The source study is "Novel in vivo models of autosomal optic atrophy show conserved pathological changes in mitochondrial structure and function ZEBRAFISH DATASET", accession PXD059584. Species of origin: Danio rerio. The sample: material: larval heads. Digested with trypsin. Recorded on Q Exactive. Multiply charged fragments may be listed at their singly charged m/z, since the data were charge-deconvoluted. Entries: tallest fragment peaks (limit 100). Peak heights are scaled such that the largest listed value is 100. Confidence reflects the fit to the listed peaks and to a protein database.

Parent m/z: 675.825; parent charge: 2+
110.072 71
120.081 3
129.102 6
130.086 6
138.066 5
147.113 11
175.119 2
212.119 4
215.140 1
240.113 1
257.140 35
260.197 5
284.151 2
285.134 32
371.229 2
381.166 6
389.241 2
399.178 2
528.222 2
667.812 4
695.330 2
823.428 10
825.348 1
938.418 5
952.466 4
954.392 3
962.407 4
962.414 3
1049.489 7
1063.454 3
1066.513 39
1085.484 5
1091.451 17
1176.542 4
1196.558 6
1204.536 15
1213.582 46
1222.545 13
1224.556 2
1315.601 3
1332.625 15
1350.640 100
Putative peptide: HFNEYRDELK 0.99
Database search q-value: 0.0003
Organism: Danio rerio
Measured neutral mass: 1349.635 Da
Peak annotations: y1 +K at 147.113, y2 +L at 260.197, y3 +E at 389.241, y6 +YRD at 823.428, y7 +E at 952.466, y8 +N at 1066.513, y9 +F at 1213.582, b2 +HF at 285.134, b3 +N at 399.178, b4 +E at 528.222, b7 +YRD at 962.414, b8 +E at 1091.451, b9 +L at 1204.536, y1-H2O at 129.102, y1-NH3 at 130.086, y3-H2O at 371.229, y8-NH3 at 1049.489, y9-NH3 at 1196.558, b3-H2O at 381.166, a2 at 257.140, a8 at 1063.454, a9 at 1176.542, precursor at 1350.640, immonium H at 110.072, immonium F at 120.081